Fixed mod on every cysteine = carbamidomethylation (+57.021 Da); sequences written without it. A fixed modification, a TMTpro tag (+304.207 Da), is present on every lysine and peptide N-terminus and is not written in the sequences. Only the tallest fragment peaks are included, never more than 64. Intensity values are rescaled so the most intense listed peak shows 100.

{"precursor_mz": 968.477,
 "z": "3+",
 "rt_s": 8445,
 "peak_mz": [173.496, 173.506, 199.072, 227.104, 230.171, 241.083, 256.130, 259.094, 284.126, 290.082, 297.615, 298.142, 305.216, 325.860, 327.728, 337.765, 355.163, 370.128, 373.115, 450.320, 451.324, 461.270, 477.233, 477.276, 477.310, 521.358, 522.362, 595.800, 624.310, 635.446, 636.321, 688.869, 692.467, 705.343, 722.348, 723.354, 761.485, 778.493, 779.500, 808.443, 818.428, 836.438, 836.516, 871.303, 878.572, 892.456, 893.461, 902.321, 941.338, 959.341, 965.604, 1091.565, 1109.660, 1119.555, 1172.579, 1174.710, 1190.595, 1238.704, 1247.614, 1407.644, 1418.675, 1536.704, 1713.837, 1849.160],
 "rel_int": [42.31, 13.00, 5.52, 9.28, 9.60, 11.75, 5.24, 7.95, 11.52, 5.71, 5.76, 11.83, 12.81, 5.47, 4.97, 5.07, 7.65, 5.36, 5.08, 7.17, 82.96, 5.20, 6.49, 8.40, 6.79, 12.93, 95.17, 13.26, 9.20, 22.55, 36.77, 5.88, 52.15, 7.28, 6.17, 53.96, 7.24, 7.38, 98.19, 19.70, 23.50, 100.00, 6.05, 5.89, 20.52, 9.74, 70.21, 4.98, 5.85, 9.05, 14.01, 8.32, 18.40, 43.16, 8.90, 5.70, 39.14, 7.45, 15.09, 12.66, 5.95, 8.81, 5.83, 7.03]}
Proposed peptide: SEDSIGPEAGCEEEGSSVSGLAK, very strong
Chemical formula: C107[13C]14H197N27[15N]4O48S; Calculated mass: 2902.3999 Da; Bonds covered: 18 of 22; Protein match: Clustered mitochondria protein homolog (Cluh, Q5SW19); Location: 655-677; Precursor neutral mass: 2902.409 Da
Labelled peaks: internal PE = 227.104, internal EE-H2O = 241.083, internal EE = 259.094, internal GPE = 284.126, internal CE = 290.082, internal PEA = 298.142, cleaved tag = 305.216, internal GPEA = 355.163, y1+ = 451.324, y2+ = 522.362, y3+ = 635.446, b3+ = 636.321, y4+ = 692.467, b4-H2O+ = 705.343, b4+ = 723.354, y5-H2O+ = 761.485, y5+ = 779.500, a5+ = 808.443, b5-H2O+ = 818.428, b5+ = 836.438, y6+ = 878.572, b6+ = 893.461, y7+ = 965.604, a8+ = 1091.565, y9+ = 1109.660, b8+ = 1119.555, b9-H2O+ = 1172.579, b9+ = 1190.595, y10+ = 1238.704, b10+ = 1247.614, b11+ = 1407.644, b12+ = 1536.704, y14+ = 1713.837

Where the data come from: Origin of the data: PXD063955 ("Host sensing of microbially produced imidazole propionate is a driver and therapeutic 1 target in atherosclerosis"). Sample from Mus musculus. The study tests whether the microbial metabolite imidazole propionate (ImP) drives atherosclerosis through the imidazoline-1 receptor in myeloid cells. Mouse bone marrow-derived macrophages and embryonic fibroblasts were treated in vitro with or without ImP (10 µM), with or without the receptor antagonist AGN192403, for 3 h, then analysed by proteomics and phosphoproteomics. Proteins were subjected to digestion with trypsin. Instrument: Orbitrap Fusion; fragmentation: HCD.